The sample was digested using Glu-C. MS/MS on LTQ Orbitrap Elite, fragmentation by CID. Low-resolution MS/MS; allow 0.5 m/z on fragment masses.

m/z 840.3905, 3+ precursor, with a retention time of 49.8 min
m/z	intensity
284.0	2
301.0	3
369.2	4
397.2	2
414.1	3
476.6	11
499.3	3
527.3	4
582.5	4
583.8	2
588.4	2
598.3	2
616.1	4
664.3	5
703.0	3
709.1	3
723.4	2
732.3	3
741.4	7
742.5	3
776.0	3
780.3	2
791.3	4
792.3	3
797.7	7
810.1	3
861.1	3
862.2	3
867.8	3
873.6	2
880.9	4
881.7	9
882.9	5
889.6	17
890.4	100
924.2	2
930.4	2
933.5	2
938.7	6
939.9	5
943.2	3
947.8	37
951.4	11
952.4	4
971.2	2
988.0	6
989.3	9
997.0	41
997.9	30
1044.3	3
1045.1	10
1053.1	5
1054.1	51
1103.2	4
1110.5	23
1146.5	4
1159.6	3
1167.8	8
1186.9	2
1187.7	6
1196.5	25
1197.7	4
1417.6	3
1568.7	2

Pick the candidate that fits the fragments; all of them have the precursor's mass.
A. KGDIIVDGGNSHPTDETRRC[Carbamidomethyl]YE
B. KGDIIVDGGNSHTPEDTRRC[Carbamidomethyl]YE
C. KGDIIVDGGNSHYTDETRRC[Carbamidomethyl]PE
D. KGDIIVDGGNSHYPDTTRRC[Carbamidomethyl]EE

Option D. Matches among the b and y ions: 15 for A, 15 for B, 16 for C and 19 for D.

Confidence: 99%
Peak assignments:
301.0 b3
414.1 b4
476.6 y7 2+ or b10-H2O 2+
527.3 b5
741.4 b7
742.5 b7 isotope
889.6 y15 2+
933.5 y7-H2O
947.8 y16 2+
951.4 y7
997.0 y17 2+
1110.5 y19 2+
1146.5 y9-NH3
1167.8 y20 2+
1196.5 y21 2+
1568.7 b15